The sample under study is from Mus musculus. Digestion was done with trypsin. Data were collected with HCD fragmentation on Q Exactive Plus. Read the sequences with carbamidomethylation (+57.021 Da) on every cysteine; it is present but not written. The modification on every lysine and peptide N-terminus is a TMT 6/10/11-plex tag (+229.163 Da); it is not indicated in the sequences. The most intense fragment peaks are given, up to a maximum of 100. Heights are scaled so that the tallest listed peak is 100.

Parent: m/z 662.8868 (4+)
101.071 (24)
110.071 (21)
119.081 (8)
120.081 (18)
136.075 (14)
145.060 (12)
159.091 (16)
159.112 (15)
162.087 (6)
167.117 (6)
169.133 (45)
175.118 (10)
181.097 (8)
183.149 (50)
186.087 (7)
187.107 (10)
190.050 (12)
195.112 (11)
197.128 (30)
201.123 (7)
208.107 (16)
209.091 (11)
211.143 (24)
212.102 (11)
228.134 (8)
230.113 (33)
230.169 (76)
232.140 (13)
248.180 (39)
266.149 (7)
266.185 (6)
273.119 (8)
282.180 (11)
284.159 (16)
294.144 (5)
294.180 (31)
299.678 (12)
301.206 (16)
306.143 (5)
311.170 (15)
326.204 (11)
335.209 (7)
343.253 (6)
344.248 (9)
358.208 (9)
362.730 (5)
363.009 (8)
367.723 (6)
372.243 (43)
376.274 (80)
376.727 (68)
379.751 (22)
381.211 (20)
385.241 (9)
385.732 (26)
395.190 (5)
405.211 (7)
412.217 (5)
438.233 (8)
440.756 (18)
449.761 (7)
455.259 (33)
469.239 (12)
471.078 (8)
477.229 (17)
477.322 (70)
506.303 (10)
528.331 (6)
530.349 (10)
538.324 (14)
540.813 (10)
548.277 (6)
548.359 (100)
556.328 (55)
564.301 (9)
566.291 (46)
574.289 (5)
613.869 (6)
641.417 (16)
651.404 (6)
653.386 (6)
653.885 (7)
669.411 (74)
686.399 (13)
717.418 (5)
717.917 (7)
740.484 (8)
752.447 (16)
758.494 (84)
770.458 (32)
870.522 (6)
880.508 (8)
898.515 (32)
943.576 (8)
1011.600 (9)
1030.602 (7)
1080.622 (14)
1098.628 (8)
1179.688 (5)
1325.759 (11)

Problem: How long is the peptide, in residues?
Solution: Its length is 22 residues.

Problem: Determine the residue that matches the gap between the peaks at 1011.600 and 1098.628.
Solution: The residue mass of serine (S) is 87.032, which matches the gap of 87.028.

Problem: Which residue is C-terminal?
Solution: K (lysine).

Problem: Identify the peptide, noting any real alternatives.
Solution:
1. AAPSLTQLSVQPPVSGQPLATK (99%)

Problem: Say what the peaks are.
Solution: 376.274 = y1 | 477.322 = y2 | 548.359 = y3 | 758.494 = y5 | 379.751 = y5(2+) | 943.576 = y7 | 1030.602 = y8 | 613.869 = y10(2+) | 301.206 = b1 | 372.243 = b2 | 556.328 = b4 | 669.411 = b5 | 770.458 = b6 | 898.515 = b7 | 1011.600 = b8 | 1098.628 = b9 | 1325.759 = b11 | 530.349 = y3-H2O | 740.484 = y5-H2O | 653.386 = y11-H2O(2+) | 653.885 = y11-NH3(2+) | 717.418 = y12-H2O(2+) | 651.404 = b5-H2O | 752.447 = b6-H2O | 880.508 = b7-H2O | 1080.622 = b9-H2O | 1179.688 = b10-H2O | 344.248 = a2 | 528.331 = a4 | 641.417 = a5 | 870.522 = a7 | 145.060 = SG internal | 159.112 = SV-CO internal | 167.117 = PP-CO internal | 169.133 = PV-CO internal | 183.149 = PL-CO internal | 186.087 = GQ internal | 187.107 = SV internal | 195.112 = PP internal | 197.128 = PV internal | 201.123 = SL internal | 211.143 = PL internal | 212.102 = TQ-H2O internal | 228.134 = VQ internal | 230.113 = TQ internal | 266.149 = PVS-H2O internal | 273.119 = SGQ internal | 282.180 = PLA internal | 284.159 = PVS internal | 294.180 = PPV internal | 381.211 = PPVS internal | 412.217 = SVQP internal | 438.233 = PPVSG internal | 469.239 = PVSGQ internal | 566.291 = PPVSGQ internal | 101.071 = Q immonium | 230.169 = intact tag | 717.917 = y12-H2O(2+) iso1

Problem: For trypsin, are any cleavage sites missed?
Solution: No site was missed.